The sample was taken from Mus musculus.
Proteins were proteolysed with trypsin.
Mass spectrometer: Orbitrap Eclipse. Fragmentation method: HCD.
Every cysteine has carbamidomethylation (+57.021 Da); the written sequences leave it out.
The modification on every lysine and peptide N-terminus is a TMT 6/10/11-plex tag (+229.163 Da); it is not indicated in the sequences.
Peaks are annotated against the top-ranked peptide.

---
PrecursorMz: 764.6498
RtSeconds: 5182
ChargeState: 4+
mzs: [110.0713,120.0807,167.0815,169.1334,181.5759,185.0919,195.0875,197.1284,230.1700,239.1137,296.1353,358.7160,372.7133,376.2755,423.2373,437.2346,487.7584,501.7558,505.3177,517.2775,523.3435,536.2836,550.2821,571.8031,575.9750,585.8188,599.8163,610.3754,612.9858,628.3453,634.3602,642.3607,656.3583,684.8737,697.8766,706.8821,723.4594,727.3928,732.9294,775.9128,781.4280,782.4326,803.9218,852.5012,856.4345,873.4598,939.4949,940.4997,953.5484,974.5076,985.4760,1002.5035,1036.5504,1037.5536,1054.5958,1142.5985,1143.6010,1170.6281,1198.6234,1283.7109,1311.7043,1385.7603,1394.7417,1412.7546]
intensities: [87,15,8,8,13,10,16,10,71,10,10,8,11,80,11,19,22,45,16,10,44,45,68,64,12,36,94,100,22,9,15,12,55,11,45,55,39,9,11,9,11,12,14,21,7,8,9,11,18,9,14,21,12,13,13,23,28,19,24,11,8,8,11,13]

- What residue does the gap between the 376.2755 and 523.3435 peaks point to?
  Observed difference: 147.0680. Matching residue: phenylalanine (F). Residue mass: 147.0684.

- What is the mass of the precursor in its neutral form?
  3054.570 Da, from (m/z − 1.00728) × 4.

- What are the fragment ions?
  y1+ = 376.2755; y2+ = 523.3435; y3+ = 610.3754; y4+ = 723.4594; y5+ = 852.5012; y6+ = 953.5484; y7+ = 1054.5958; b5++ = 372.7133; b6+ = 873.4598; b6++ = 437.2346; b7+ = 1002.5035; b7++ = 501.7558; b8++ = 550.2821; b9+ = 1198.6234; b9++ = 599.8163; b10+ = 1311.7043; b10++ = 656.3583; b11+ = 1412.7546; b11++ = 706.8821; b12+++ = 517.2775; b13++ = 803.9218; b13+++ = 536.2836; b5-NH3+ = 727.3928; b6-NH3+ = 856.4345; b7-NH3+ = 985.4760; b11-H2O+ = 1394.7417; b11-H2O++ = 697.8766; a7+ = 974.5076; a9+ = 1170.6281; a10+ = 1283.7109; internal PV-CO = 169.1334; internal HG = 195.0875; internal PV = 197.1284; internal TH = 239.1137; internal THG = 296.1353; imm H = 110.0713; imm F = 120.0807; intact tag = 230.1700

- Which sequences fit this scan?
  GRTAEEEPVITHGFTM[Oxidation]TTEISFK
Certainty: confident

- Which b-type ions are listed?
  b5, b6, b7, b8, b9, b10, b11, b12 and b13.

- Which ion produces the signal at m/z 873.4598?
  m/z 873.4598 represents b6+, namely the first 6 residues (GRTAEE), charge 1+.

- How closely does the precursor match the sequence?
  Compared with the calculated m/z (764.6507), the error amounts to -1.2 ppm.